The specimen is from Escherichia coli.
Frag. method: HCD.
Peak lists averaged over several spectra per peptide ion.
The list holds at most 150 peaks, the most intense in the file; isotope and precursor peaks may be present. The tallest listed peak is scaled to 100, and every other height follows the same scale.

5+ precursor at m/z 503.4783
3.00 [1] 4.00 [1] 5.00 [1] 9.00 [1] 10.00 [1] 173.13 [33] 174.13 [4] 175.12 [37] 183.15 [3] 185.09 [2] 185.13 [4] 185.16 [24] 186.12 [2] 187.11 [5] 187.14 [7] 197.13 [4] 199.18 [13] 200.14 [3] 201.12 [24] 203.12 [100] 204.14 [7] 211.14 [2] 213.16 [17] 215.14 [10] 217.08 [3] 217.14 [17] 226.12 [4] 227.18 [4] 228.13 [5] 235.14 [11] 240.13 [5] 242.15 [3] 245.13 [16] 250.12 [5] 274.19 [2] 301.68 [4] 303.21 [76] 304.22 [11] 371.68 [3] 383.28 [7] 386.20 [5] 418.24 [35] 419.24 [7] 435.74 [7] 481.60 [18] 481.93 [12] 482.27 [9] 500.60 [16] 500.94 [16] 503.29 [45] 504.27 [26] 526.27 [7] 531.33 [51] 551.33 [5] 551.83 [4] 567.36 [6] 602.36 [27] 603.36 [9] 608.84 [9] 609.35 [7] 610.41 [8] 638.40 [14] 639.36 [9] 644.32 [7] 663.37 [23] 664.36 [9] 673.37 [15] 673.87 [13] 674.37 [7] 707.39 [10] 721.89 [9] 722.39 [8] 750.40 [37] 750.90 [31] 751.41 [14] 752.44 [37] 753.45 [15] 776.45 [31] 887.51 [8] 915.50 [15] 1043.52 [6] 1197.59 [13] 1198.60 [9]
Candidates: {"IIRPSANYVGPEDRPFVALDKR": "99%"}
Modifications: none | Molecular formula: C113H181N33O32 | Intensity explained: 58% | Source protein: 2-methylcitrate synthase (prpC, P31660) | Position in protein: 367-388 | Organism: Escherichia coli
Identified fragments:
  175.12 y1
  185.09 int. PS
  185.13 int. AL
  199.18 a2
  217.14 int. PF-28
  227.18 b2
  245.13 int. PF
  301.68 y5^2+
  303.21 y2
  304.22 y2 M+1
  383.28 b3
  418.24 y3
  419.24 y3 M+1
  481.60 y12^3+
  481.93 y12^3+ M+1
  482.27 y12^3+ M+2
  500.60 y13^3+
  500.94 y13^3+ M+1
  531.33 y4
  551.33 y9^2+
  551.83 y9^2+ M+1
  567.36 b5
  602.36 y5
  603.36 y5 M+1
  608.84 y10^2+
  609.35 y10^2+ M+1
  610.41 a6
  638.40 b6
  664.36 y11-18^2+
  673.37 y11^2+
  673.87 y11^2+ M+1
  674.37 y11^2+ M+2
  721.89 y12^2+
  722.39 y12^2+ M+1
  750.40 y13^2+
  750.90 y13^2+ M+1
  751.41 y13^2+ M+2
  752.44 b7
  753.45 b7 M+1
  887.51 a8
  915.50 b8